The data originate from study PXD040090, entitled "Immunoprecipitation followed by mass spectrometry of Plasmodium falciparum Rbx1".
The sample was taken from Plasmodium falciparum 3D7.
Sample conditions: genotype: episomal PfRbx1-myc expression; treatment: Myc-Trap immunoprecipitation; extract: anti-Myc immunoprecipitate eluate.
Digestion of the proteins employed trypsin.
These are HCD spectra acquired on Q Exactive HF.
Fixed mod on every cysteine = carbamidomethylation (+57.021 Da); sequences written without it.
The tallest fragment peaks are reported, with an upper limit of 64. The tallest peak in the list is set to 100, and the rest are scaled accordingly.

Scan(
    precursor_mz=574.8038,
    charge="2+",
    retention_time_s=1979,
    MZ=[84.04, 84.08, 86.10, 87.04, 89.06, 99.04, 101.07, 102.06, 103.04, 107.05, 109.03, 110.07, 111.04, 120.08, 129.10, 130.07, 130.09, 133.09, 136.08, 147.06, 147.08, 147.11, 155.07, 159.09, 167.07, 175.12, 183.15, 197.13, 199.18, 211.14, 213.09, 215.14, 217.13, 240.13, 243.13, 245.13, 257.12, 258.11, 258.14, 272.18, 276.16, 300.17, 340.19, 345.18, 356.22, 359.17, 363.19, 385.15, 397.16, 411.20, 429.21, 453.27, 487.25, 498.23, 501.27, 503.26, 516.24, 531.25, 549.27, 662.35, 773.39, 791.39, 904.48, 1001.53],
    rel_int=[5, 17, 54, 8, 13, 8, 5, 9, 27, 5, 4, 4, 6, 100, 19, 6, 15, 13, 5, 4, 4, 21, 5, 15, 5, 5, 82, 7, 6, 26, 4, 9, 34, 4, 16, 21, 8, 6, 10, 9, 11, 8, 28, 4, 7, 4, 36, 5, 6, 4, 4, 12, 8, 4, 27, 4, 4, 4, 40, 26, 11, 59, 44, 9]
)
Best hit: FPIEIWSEK - near certain
Modified residues: none
Calculated mass: 1147.5914 Da
Cleavages seen: 8 of 8
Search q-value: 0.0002
From protein: Heat shock protein 90, putative (PF3D7_1443900, Q8IL32)
Protein positions: 340-348
Species: Plasmodium falciparum
Precursor neutral mass: 1147.593 Da
Annotated peaks:
147.11 y1
276.16 y2
363.19 y3
549.27 y4
662.35 y5
791.39 y6
904.48 y7
1001.53 y8
501.27 y8 2+
245.13 b2
487.25 b4
129.10 y1-H2O
130.09 y1-NH3
258.14 y2-H2O
345.18 y3-H2O
773.39 y6-H2O
217.13 a2
183.15 PI-CO internal
211.14 PI internal
215.14 IE-CO internal
243.13 IE internal
272.18 IW-CO internal
300.17 IW internal
340.19 PIE internal
356.22 IEI internal
411.20 EIW-H2O internal
429.21 EIW internal
453.27 PIEI internal
516.24 EIWS internal
84.04 imm. E-H2O
84.08 imm. K-NH3
86.10 imm. L/I
102.06 imm. E
120.08 imm. F
159.09 imm. W